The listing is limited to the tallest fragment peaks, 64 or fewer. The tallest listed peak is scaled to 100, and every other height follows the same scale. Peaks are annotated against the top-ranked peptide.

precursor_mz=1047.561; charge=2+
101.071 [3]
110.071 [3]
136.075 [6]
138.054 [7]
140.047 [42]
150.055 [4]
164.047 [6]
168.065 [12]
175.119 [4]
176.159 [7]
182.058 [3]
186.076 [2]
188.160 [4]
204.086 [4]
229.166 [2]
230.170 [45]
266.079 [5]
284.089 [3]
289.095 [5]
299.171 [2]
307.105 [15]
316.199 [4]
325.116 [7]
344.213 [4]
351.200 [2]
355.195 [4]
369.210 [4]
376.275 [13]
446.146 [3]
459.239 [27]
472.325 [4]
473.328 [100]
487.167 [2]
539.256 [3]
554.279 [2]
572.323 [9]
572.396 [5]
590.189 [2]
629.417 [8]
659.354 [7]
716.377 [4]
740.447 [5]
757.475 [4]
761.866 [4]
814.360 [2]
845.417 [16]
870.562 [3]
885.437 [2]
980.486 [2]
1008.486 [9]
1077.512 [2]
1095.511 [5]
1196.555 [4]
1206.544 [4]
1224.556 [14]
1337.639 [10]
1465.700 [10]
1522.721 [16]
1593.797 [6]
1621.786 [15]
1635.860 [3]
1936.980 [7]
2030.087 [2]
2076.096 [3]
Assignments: [(376.275, "y1"), (473.328, "y2"), (572.396, "y3"), (629.417, "y4"), (757.475, "y5"), (870.562, "y6"), (344.213, "b1"), (459.239, "b2"), (572.323, "b3"), (659.354, "b4"), (716.377, "b5"), (845.417, "b6"), (1008.486, "b7"), (1095.511, "b8"), (1224.556, "b9"), (1337.639, "b10"), (1465.700, "b11"), (1522.721, "b12"), (1621.786, "b13"), (740.447, "y5-NH3"), (1077.512, "b8-H2O"), (1206.544, "b9-H2O"), (980.486, "a7"), (1196.555, "a9"), (1593.797, "a13"), (299.171, "internal LQG"), (101.071, "Q immonium"), (136.075, "Y immonium"), (230.170, "cleaved tag")]
Candidates:
1. (tmt)-NDLSGEYSELQGVPK(tmt) 0.99
Molecular formula: C86[13C]8H150N20[15N]2O31
Calculated mass: 2093.1046 Da
Bonds covered: 14 of 14
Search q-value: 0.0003
From protein: Glucuronokinase 1-like (NEMVEDRAFT_v1g97802, A7RYE2)
Location: 1-15
Species: Nematostella vectensis
Precursor neutral mass: 2093.107 Da
Order not shown by the fragments: none

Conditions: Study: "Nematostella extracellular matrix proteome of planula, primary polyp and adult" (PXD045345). The sample material stems from Nematostella vectensis. The sample: material: decellularized mesoglea (extracellular matrix). Proteolytic enzyme: trypsin. Acquisition instrument: Q Exactive.